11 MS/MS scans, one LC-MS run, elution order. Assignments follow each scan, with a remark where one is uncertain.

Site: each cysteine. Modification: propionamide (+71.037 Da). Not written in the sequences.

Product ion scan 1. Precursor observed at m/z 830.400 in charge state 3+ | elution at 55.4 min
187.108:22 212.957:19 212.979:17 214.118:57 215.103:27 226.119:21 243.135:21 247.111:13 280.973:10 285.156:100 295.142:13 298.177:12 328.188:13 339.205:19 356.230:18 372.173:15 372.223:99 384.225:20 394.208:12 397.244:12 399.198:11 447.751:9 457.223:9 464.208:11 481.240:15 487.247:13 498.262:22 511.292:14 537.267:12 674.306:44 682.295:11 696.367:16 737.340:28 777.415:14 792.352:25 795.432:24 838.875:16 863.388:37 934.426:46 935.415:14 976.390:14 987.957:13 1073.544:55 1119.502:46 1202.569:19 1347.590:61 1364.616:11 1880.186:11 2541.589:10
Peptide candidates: {"VNAVNPTVVM[+15.9949]TPMGQAAW[+31.9898]SDPQK": "85%"}
Mods: oxidation on M10 and dioxidation on W18 | Formula: C106H169N29O36S2 | Measured neutral mass: 2488.178 Da
Fragment matches:
  372.22 y(3) +PQK
  487.25 y(4) +D
  792.35 y(6) +W[+31.9898]S
  863.39 y(7) +A
  934.43 y(8) +A
  1119.50 y(10) +GQ
  1347.59 y(12) +PM
  674.31 y(12)²⁺
  214.12 b(2) +VN
  285.16 b(3) +A
  384.23 b(4) +V
  498.26 b(5) +N
  696.37 b(7) +PT
  795.43 b(8) +V
  838.88 y(15)-H2O²⁺
  987.96 y(18)-NH3²⁺
  481.24 b(5)-NH3
  777.42 b(8)-H2O
  356.23 a(4)
  226.12 internal PQ
  247.11 internal VM[+15.9949]
  298.18 internal PTV
  397.24 internal PTVV
  399.20 internal NAVN

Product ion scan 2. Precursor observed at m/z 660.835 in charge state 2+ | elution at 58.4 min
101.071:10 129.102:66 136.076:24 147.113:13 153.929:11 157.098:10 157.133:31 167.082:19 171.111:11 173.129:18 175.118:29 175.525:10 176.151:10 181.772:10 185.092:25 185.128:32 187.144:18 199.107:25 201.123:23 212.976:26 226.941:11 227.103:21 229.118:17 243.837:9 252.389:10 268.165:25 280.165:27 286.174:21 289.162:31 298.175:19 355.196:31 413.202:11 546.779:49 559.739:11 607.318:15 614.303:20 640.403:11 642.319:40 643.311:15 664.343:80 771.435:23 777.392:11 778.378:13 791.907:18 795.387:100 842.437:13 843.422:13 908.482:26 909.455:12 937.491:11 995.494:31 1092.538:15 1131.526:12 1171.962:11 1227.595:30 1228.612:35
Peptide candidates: {"IDPSIMGGM[+31.9898]IVR": "85%"}
Mods: dioxidation on M9 | Formula: C55H97N15O18S2 | Measured neutral mass: 1319.655 Da
Fragment matches:
  175.12 y(1) +R
  607.32 y(5)
  664.34 y(6) +G
  795.39 y(7) +M
  908.48 y(8) +I
  995.49 y(9) +S
  1092.54 y(10) +P
  546.78 y(10)²⁺
  229.12 b(2) +ID
  413.20 b(4) +PS
  201.12 a(2)
  298.18 a(3)

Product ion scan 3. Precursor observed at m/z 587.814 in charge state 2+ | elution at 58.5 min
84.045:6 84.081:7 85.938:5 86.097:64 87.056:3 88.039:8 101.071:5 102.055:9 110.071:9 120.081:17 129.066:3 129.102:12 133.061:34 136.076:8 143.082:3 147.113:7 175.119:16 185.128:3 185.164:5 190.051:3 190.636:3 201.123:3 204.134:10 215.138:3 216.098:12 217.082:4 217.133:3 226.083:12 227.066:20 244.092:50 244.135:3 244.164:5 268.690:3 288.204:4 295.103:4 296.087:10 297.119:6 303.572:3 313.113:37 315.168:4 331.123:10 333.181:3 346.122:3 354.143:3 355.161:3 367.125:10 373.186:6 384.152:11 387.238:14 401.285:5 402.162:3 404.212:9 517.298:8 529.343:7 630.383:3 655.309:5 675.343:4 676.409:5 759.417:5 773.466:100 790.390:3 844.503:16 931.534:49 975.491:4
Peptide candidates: {"N[+0.9840]QSAPFQIIR": "90%", "NQ[+0.9840]SAPFQIIR": "10%"}
Same sequence; the site is what is uncertain.
Mods: deamidation on N1 | Formula: C52H83N15O16 | Measured neutral mass: 1173.613 Da
Fragment matches for the first candidate:
  175.12 y(1) +R
  288.20 y(2) +I
  401.29 y(3) +I
  529.34 y(4) +Q
  676.41 y(5) +F
  773.47 y(6) +P
  387.24 y(6)²⁺
  844.50 y(7) +A
  931.53 y(8) +S
  244.09 b(2) +N[+0.9840]Q
  331.12 b(3) +S
  402.16 b(4) +A
  226.08 b(2)-H2O
  227.07 b(2)-NH3
  313.11 b(3)-H2O
  384.15 b(4)-H2O
  88.04 a(1)
  216.10 a(2)
  373.19 internal PFQ
  84.05 immonium Q-NH3
  86.10 immonium L/I
  101.07 immonium Q
  120.08 immonium F

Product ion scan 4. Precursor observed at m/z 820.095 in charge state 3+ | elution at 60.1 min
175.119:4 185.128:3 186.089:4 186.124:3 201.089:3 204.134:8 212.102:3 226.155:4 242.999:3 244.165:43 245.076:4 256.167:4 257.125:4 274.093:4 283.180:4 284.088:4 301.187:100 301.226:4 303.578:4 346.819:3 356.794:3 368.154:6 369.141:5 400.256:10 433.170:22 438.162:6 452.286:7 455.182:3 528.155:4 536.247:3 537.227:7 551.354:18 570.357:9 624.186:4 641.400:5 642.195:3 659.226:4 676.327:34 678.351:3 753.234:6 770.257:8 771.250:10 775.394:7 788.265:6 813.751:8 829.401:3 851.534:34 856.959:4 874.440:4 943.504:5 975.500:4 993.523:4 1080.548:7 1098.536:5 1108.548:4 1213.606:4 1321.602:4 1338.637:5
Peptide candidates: {"QGAESVLQNGLKQESLVPGYDPK via the M+1 peak": "85%"}
Mods: none | Formula: C107H173N29O37 | Measured neutral mass: 2457.263 Da (M+1 peak)
Fragment matches:
  244.17 y(2) +PK
  676.33 y(6)
  775.39 y(7) +V
  975.50 y(9) +SL
  943.50 y(17)²⁺
  186.09 b(2) +QG
  257.13 b(3) +A
  226.16 y(2)-H2O
  368.15 b(4)-H2O
  369.14 b(4)-NH3
  455.18 b(5)-H2O
  1080.55 b(11)-NH3
  1098.54 b(21)-H2O²⁺
  813.75 p-H2O³⁺
  433.17 internal PGYD

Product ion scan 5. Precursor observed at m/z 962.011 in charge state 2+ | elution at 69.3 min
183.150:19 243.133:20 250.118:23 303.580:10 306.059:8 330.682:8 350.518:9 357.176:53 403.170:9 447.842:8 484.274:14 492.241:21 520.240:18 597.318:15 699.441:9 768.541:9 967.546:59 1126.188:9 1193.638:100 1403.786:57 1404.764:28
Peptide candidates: {"LENYPIPEPGPN[+0.9840]EVLLK": "80%"}
Measured neutral mass: 1922.007 Da
Fragment matches:
  967.55 y(9)
  484.27 y(9)²⁺
  1193.64 y(11) +PE
  597.32 y(11)²⁺
  1403.79 y(13) +PI
  243.13 b(2) +LE
  357.18 b(3) +N
  520.24 b(4) +Y
  492.24 a(4)

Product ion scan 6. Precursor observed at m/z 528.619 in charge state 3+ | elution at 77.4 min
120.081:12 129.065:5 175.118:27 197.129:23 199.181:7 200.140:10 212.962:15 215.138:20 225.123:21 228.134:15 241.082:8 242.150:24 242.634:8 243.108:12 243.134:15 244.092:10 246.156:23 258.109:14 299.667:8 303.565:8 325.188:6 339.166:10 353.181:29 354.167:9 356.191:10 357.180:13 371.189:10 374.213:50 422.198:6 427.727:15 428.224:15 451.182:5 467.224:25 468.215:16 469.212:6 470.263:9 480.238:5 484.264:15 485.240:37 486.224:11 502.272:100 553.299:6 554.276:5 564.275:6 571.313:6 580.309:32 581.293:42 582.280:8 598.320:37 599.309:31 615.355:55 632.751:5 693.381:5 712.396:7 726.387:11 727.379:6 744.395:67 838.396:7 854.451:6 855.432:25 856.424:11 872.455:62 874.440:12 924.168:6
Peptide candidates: {"ELQNLIQELQQAR via the M+1 peak": "60%", "ELQN[+0.9840]LIQELQQAR": "15%"}
Deamidation and a 13C precursor both add about 1 Da.
Measured neutral mass: 1582.835 Da (M+1 peak)
Fragment matches for the first candidate:
  175.12 y(1) +R
  246.16 y(2) +A
  374.21 y(3) +Q
  502.27 y(4) +Q
  615.36 y(5) +L
  744.40 y(6) +E
  872.46 y(7) +Q
  243.13 b(2) +EL
  371.19 b(3) +Q
  485.24 b(4) +N
  598.32 b(5) +L
  299.67 y(5)-NH3²⁺
  726.39 y(6)-H2O
  727.38 y(6)-NH3
  854.45 y(7)-H2O
  855.43 y(7)-NH3
  427.73 y(7)-H2O²⁺
  428.22 y(7)-NH3²⁺
  484.26 y(8)-H2O²⁺
  225.12 b(2)-H2O
  353.18 b(3)-H2O
  354.17 b(3)-NH3
  467.22 b(4)-H2O
  468.22 b(4)-NH3
  580.31 b(5)-H2O
  581.29 b(5)-NH3
  693.38 b(6)-H2O
  215.14 a(2)
  200.14 internal NL-CO
  228.13 internal NL
  242.15 internal LQ
  243.11 internal QN
  258.11 internal QE
  356.19 internal LQN

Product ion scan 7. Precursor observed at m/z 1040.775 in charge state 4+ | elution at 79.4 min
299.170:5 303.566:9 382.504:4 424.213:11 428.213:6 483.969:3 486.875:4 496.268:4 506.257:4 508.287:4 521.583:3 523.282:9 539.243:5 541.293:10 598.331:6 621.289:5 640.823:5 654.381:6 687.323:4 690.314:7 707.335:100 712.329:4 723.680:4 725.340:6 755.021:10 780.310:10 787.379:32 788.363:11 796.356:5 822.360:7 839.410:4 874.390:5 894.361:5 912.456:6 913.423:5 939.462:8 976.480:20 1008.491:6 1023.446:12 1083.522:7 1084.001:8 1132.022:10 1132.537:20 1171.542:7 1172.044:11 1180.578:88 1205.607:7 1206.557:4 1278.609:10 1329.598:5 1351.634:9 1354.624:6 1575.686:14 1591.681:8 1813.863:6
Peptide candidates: {"EALNIIGDISTSTVSTPVPPPVDDTWIQNTSSHSPTPQR via the M+2 peak": "60%"}
Measured neutral mass: 4159.071 Da (M+2 peak)
Fragment matches:
  598.33 y(5)
  690.31 y(18)³⁺
  1083.52 y(19)²⁺ +P
  1132.02 y(20)²⁺ +P
  755.02 y(20)³⁺
  1180.58 y(21)²⁺ +P
  787.38 y(21)³⁺
  1278.61 y(23)²⁺ +PV
  428.21 b(4)
  541.29 b(5) +I
  654.38 b(6) +I
  1171.54 y(21)-H2O²⁺
  1172.04 y(21)-NH3²⁺
  523.28 b(5)-H2O
  299.17 internal ALN
  506.26 internal PPPVD
  621.29 internal PPPVDD

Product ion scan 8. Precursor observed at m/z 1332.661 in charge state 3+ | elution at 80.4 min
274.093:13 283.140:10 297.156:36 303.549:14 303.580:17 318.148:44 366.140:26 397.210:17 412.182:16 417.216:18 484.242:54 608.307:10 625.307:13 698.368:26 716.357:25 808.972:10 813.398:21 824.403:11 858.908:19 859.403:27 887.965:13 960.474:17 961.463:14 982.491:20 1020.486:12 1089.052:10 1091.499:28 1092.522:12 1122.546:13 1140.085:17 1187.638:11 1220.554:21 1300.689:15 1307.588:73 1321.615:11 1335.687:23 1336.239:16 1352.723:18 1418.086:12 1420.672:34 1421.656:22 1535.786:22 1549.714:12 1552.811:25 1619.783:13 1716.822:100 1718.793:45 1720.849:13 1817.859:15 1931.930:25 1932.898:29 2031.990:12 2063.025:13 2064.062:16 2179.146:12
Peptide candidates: {"VM[+15.9949]AVDALVTSHPLTTPANEVNTPAQISEMFDTISYSK via the M+2 peak": "95%"}
Mods: oxidation on M2 | Formula: C174H277N43O60S2 | Measured neutral mass: 3994.961 Da (M+2 peak)
Fragment matches:
  397.21 y(3) +YSK
  484.24 y(4) +S
  698.37 y(6) +TI
  813.40 y(7) +D
  960.47 y(8) +F
  1091.50 y(9) +M
  1220.55 y(10) +E
  1307.59 y(11) +S
  1420.67 y(12) +I
  1619.78 y(14) +AQ
  1716.82 y(15) +P
  858.91 y(15)²⁺
  1817.86 y(16) +T
  1931.93 y(17) +N
  318.15 b(3) +VM[+15.9949]A
  417.22 b(4) +V
  716.36 b(7) +DAL
  1552.81 b(15)
  982.49 b(19)²⁺
  2063.03 b(20) +V
  1089.05 b(21)²⁺ +N
  1122.55 b(11)-H2O
  1335.69 b(26)-NH3²⁺
  283.14 internal PAN
  297.16 internal PAQ
  412.18 internal PANE
  859.40 y(15)²⁺ iso1

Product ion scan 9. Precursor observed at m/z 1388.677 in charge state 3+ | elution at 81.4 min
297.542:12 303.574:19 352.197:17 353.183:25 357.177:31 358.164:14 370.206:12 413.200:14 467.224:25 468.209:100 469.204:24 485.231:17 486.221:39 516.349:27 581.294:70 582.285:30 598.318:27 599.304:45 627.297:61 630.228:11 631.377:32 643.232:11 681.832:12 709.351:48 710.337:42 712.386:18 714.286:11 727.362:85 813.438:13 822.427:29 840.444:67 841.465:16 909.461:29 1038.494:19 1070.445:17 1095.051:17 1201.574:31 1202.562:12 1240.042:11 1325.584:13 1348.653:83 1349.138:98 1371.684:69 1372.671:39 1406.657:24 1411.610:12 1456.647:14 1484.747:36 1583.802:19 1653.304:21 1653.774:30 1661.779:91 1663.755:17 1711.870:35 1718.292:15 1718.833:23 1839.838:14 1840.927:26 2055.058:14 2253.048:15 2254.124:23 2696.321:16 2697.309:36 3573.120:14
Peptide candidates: {"QIQDLEIPSVEVDPCGDAQAAAEGAVLGLYEYDDLKQK via the M+2 peak": "75%", "QIQDLEIPSVEVDPCGDAQ[+0.9840]AAAEGAVLGLYEYDDLKQK via the M+1 peak": "15%"}
Deamidation and a 13C precursor both add about 1 Da.
Measured neutral mass: 4163.009 Da (M+2 peak)
Fragment matches for the first candidate:
  516.35 y(4)
  631.38 y(5) +D
  909.46 y(7) +YD
  1038.49 y(8) +E
  1201.57 y(9) +Y
  1371.68 y(11) +GL
  1484.75 y(12) +L
  1583.80 y(13) +V
  1711.87 y(15) +GA
  1840.93 y(16) +E
  2696.32 y(25)
  1348.65 y(25)²⁺
  1661.78 y(31)²⁺
  370.21 b(3) +QIQ
  485.23 b(4) +D
  598.32 b(5) +L
  727.36 b(6) +E
  840.44 b(7) +I
  1653.30 y(31)-NH3²⁺
  352.20 b(3)-H2O
  353.18 b(3)-NH3
  467.22 b(4)-H2O
  468.21 b(4)-NH3
  581.29 b(5)-NH3
  709.35 b(6)-H2O
  710.34 b(6)-NH3
  822.43 b(7)-H2O
  357.18 internal IQD
  413.20 internal PSVE
  486.22 internal QDLE
  627.30 internal PSVEVD
  2697.31 y(25) iso1

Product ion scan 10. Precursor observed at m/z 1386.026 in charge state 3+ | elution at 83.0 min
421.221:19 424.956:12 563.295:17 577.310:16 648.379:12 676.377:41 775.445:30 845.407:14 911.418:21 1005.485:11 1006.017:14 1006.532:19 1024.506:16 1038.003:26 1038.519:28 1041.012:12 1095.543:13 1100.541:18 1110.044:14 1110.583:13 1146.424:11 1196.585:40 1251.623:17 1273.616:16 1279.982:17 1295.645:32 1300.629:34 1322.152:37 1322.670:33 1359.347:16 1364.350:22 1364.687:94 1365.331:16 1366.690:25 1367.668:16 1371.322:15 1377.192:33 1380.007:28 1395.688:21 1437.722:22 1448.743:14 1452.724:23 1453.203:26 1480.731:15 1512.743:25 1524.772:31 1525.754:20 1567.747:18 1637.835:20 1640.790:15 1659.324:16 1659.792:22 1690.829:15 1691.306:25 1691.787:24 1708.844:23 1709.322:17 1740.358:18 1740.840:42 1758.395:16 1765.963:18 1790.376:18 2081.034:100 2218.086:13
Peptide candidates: {"AALPSHVVTM[+15.9949]LDNFPTN[+0.9840]LHPMSQLSAAVTALNSESTFAR": "55%", "AALPSHVVTM[+15.9949]LDN[+0.9840]FPTNLHPMSQLSAAVTALNSESTFAR": "20%"}
Same sequence; the site is what is uncertain.
Measured neutral mass: 4155.056 Da
Fragment matches for the first candidate:
  911.42 y(8)
  1024.51 y(9) +L
  1095.54 y(10) +A
  1196.59 y(11) +T
  1295.65 y(12) +V
  1366.69 y(13) +A
  1437.72 y(14) +A
  1524.77 y(15) +S
  1637.84 y(16) +L
  2081.03 y(20)
  1041.01 y(20)²⁺
  2218.09 y(21) +H
  1322.67 y(25)²⁺
  1453.20 y(27)²⁺ +NF
  1640.79 y(30)²⁺ +M[+15.9949]LD
  1691.31 y(31)²⁺ +T
  1740.84 y(32)²⁺ +V
  1790.38 y(33)²⁺ +V
  577.31 b(6)
  676.38 b(7) +V
  775.45 b(8) +V
  1251.62 b(12)
  1512.74 b(14) +NF
  1038.52 b(19)²⁺
  1395.69 b(26)²⁺
  1480.73 b(28)²⁺ +AV
  563.30 y(5)-H2O
  1100.54 y(21)-H2O²⁺
  1708.84 y(32)-CH4SO²⁺
  1448.74 b(14)-CH4SO
  648.38 a(7)
  1364.69 p-CH4SO³⁺
  1380.01 p-H2O³⁺
  421.22 internal PSHV

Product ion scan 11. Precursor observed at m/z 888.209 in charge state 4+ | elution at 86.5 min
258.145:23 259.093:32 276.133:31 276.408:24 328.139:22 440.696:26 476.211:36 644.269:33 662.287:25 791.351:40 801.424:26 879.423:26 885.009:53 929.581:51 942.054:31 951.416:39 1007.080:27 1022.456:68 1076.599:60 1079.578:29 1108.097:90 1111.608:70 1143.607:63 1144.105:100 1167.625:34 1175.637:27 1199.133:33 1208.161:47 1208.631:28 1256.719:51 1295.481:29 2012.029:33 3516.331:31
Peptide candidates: {"EEFQQFAAALQ[+0.9840]AGM[+15.9949]EIGWLRPVIGPQYLLEK": "30%", "EEFQQFAAALQAGM[+15.9949]EIGWLRPVIGPQYLLEK via the M+1 peak": "10%"}
Measured neutral mass: 3548.807 Da
Fragment matches for the first candidate:
  1256.72 y(11)
  885.01 y(15)²⁺
  1079.58 y(18)²⁺ +M[+15.9949]EI
  1108.10 y(19)²⁺ +G
  1143.61 y(20)²⁺ +A
  259.09 b(2) +EE
  662.29 b(5) +FQQ
  951.42 b(8) +FAA
  1022.46 b(9) +A
  258.15 y(2)-H2O
  1199.13 y(21)-H2O²⁺
  644.27 b(5)-H2O
  276.13 internal FQ
  1144.11 y(20)²⁺ iso1

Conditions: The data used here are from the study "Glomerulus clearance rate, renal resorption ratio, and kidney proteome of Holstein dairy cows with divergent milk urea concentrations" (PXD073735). Biological source: Bos taurus. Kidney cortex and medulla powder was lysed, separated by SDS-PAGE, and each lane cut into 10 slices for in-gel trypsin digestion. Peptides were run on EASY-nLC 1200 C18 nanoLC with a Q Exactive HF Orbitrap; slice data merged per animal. Sample details: strain: German Holstein; material: kidney cortex and medulla; medium: total mixed ration, 15% crude protein. Proteolysis was carried out with trypsin. The instrument was Q Exactive HF.